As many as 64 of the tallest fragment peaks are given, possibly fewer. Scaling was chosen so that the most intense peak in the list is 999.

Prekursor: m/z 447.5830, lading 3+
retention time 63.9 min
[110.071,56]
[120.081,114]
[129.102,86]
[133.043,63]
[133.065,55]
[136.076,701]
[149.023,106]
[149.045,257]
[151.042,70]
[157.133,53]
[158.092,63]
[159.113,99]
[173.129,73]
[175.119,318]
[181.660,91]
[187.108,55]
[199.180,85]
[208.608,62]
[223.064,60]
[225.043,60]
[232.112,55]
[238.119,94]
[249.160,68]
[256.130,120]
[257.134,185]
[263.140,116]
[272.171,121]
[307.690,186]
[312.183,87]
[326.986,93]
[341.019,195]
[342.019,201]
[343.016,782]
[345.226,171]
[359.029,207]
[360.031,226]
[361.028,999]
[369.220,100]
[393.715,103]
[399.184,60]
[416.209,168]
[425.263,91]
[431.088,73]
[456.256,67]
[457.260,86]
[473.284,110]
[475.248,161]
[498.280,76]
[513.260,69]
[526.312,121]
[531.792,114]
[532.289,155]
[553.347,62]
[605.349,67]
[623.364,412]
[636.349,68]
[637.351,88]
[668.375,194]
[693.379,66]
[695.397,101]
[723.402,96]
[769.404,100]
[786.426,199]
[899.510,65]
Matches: {"VSPGTLYPTLHR": "99%"}
Modified residues: none
Molecular formula: C61H97N17O17
Mass error: +1.7 ppm
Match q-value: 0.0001
Species: Mycobacterium tuberculosis
Explained peaks: 110.071 is H immonium, 136.076 is Y immonium, 158.092 is y1-17, 159.113 is a2, 175.119 is y1, 187.108 is b2, 238.119 is int. PGT-18, 256.130 is int. PGT, 312.183 is y2, 393.715 is y6^2, 425.263 is y3, 526.312 is y4, 605.349 is y5-18, 623.364 is y5, 769.404 is y6-17, 786.426 is y6, 899.510 is y7

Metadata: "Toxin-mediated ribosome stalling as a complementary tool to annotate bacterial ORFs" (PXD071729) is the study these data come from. Organism: Mycobacterium tuberculosis H37Rv. Protein digestion was performed with trypsin. Acquired on Orbitrap Eclipse.